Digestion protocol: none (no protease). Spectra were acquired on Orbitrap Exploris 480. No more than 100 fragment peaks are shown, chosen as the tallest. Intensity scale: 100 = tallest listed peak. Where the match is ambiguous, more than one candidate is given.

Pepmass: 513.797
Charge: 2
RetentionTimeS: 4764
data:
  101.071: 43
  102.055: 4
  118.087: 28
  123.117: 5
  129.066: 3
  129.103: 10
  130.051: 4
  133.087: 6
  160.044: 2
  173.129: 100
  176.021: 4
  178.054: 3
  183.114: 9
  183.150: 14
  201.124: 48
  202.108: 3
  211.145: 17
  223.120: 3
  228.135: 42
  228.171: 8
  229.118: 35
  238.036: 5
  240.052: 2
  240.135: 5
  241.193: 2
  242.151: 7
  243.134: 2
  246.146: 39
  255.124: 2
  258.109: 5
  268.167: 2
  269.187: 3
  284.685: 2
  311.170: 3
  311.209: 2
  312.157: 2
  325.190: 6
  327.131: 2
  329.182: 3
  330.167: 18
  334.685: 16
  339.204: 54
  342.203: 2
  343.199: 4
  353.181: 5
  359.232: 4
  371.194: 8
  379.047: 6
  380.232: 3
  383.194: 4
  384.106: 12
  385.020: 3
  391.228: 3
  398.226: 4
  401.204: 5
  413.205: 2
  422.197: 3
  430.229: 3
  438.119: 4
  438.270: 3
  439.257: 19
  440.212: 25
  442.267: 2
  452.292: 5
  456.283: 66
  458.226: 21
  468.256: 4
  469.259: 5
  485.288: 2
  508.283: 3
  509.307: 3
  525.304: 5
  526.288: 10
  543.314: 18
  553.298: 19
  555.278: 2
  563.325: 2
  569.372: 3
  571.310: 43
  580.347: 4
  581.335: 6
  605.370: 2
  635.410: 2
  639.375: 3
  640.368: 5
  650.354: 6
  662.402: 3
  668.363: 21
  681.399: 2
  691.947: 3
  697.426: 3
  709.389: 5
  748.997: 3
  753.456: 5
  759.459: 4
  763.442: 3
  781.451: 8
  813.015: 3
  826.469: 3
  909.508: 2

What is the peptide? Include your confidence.
SLEAGLPLQV
Estimated confidence: secure

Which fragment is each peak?
173.129 → a2
456.283 → y4
339.204 → int. PLQ
201.124 → b2
571.310 → b6
101.071 → imm(Q)
228.135 → y2-H2O
246.146 → y2
229.118 → y2-NH3
118.087 → y1
440.212 → b5-H2O
668.363 → b7
458.226 → b5
553.298 → b6-H2O
439.257 → y4-NH3
543.314 → a6
330.167 → b3
211.145 → int. LP
183.150 → int. LP-CO
183.114 → b2-H2O
781.451 → b8
371.194 → int. LEAG
242.151 → int. LQ
650.354 → b7-H2O
258.109 → int. EAG
640.368 → a7
753.456 → a8
401.204 → b4
359.232 → y3
102.055 → imm(E)
383.194 → b4-H2O
569.372 → y5
697.426 → y7
430.229 → a5
826.469 → y8
129.066 → int. AG
438.270 → y4-H2O
763.442 → b8-H2O
312.157 → b3-H2O
243.134 → int. LE
268.167 → int. GLP
342.203 → y3-NH3
909.508 → b9

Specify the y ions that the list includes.
y1, y2, y3, y4, y5, y7 and y8.